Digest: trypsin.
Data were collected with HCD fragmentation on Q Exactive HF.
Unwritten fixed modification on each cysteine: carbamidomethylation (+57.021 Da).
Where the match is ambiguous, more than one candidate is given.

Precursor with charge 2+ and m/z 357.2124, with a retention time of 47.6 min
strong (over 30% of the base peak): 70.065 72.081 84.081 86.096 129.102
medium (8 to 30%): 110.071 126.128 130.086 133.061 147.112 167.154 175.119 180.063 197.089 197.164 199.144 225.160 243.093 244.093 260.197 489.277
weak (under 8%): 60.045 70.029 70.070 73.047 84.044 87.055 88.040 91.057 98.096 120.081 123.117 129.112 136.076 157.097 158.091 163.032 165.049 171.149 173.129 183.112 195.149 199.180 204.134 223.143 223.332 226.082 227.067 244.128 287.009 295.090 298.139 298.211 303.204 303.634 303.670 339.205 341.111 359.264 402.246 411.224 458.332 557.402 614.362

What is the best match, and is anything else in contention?
VVPDVGK (confidence 0.98)

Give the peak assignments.
147.112 y1, 204.134 y2, 303.204 y3, 199.144 b2, 411.224 b4, 129.102 y1-H2O, 130.086 y1-NH3, 171.149 a2, 70.065 Imm-P, 72.081 Imm-V, 84.081 Imm-K-NH3, 88.040 Imm-D

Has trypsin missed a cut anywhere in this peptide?
No.

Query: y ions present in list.
y1, y2 and y3.

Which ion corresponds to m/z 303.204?
The signal at m/z 303.204 corresponds to y3, namely the last 3 residues (VGK), charge 1+.